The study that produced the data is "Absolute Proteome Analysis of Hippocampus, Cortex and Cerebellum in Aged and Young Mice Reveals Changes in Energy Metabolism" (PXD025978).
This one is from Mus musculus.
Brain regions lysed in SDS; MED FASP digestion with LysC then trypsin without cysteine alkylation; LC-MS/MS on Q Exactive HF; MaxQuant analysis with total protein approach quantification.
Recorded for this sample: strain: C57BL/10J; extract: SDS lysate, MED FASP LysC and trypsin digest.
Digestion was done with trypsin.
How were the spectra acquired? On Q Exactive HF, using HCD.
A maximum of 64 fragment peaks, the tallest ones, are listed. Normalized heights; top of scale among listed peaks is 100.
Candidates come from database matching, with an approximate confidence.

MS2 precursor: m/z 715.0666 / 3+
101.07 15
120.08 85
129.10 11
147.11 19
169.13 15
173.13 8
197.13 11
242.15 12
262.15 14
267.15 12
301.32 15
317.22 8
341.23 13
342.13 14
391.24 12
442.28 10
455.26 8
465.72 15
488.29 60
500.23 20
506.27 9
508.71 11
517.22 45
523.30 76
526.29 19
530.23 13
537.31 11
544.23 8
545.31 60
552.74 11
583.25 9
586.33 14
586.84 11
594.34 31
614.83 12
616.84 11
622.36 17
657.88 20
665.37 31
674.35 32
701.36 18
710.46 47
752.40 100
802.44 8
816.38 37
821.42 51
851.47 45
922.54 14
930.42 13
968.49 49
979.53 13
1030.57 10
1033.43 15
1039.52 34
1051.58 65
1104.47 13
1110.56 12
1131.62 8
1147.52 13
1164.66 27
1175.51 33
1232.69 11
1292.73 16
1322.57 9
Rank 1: VELRVLPDELQVSAAPPGPR
ID confidence: high, 90%
Competing matches: none
Formula: C95H159N27O29; Theoretical neutral mass: 2142.1797 Da; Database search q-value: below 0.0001; Observed mass: 2142.178 Da; Residues whose order the peaks leave open: V1-L6, P7-D8, P16-R20
Peak labels:
y8	752.40
y5	523.30
b9	1051.58
b6	710.46
y9	851.47
y6	594.34
y7	665.37
b10	1164.66
b9++	526.29
b11	1292.73
immonium Q	101.07
internal PDE	342.13
y5++	262.15
b8	922.54
y10	979.53
y5-NH3	506.27
b15-NH3++	802.44